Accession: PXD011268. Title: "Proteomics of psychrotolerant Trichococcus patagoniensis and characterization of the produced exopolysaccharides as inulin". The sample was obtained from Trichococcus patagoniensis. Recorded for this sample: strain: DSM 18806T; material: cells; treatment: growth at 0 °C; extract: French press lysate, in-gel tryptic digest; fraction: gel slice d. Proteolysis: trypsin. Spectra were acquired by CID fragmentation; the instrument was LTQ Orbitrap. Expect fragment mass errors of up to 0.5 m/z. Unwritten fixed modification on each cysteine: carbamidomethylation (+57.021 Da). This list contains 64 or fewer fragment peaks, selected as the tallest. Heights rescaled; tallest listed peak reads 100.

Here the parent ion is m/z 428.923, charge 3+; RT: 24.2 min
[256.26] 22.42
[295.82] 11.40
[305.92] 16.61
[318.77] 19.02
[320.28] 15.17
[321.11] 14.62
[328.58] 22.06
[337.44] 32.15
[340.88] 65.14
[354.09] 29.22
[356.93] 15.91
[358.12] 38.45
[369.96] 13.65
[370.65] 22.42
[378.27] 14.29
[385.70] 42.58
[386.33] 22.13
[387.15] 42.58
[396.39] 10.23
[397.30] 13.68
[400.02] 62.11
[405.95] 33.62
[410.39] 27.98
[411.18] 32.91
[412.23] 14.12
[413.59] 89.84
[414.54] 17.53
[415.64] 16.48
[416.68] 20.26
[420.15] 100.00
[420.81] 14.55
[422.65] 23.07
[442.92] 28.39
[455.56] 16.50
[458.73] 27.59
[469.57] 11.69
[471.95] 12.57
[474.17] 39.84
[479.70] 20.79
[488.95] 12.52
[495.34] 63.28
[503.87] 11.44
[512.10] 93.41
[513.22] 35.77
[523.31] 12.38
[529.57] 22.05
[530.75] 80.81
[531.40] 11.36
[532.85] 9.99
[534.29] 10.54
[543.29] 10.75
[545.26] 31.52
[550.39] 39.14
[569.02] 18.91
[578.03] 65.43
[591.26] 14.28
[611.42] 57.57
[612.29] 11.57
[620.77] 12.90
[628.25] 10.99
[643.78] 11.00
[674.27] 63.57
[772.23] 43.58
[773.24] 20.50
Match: KVNAVVEAVDIK, 99%
Modifications: none | Molecular formula: C57H101N15O18 | Theoretical neutral mass: 1283.7449 Da | Explained intensity: 22% | Bond coverage: 5 of 11 | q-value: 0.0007 | Protein's organism: Trichococcus patagoniensis | Precursor neutral mass: 1283.747 Da
Ions assigned: y6²⁺ 337.44; b7²⁺ 370.65; y7²⁺ 387.15; y4 474.17; b5 512.10; y10²⁺ 529.57; y5 545.26; b6 611.42; b6+i 612.29; y6 674.27